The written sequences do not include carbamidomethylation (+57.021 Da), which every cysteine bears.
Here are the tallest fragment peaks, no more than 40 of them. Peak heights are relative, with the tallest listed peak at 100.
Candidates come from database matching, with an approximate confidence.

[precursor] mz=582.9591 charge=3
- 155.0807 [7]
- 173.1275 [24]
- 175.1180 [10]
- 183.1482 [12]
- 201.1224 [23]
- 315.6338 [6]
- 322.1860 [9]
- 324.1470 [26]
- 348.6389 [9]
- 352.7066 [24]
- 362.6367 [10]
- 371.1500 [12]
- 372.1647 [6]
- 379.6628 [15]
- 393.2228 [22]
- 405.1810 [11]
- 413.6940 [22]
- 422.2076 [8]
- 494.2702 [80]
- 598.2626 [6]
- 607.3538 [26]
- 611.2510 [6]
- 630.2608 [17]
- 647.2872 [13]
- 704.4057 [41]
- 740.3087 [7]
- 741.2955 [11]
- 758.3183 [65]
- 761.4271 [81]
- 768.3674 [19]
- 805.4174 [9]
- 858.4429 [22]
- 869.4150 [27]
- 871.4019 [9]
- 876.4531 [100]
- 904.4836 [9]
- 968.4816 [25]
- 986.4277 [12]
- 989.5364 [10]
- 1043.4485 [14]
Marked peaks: 175.1180 y1 +R | 322.1860 y2 +F | 393.2228 y3 +A | 494.2702 y4 +T | 607.3538 y5 +I | 704.4057 y6 +P | 352.7066 y6²⁺ | 761.4271 y7 +G | 876.4531 y8 +D | 989.5364 y9 +L | 372.1647 b3 +FSH | 630.2608 b6 +SGN | 315.6338 b6²⁺ | 758.3183 b7 +Q | 379.6628 b7²⁺ | 871.4019 b8 +L | 986.4277 b9 +D | 1043.4485 b10 +G | 858.4429 y8-H2O | 740.3087 b7-H2O | 741.2955 b7-NH3 | 371.1500 b7-NH3²⁺ | 155.0807 internal GP
Putative peptide: FSHSGNQLDGPITAFR, probability 99%
Elemental formula: C77H115N23O24 | Precursor error: +4.0 ppm | Explained intensity: 70%

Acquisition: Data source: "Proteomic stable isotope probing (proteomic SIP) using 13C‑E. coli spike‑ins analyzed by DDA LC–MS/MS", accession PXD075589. Sample details: organism: mouse gut microbiome with Escherichia coli spike-in; material: feces peptides spiked with E. coli peptides; treatment: 13C-labeled E. coli peptide spike-in; dose: 50 atom% 13C. The protease used was trypsin. The fragmentation method was HCD, and the measurements were made on Orbitrap Fusion.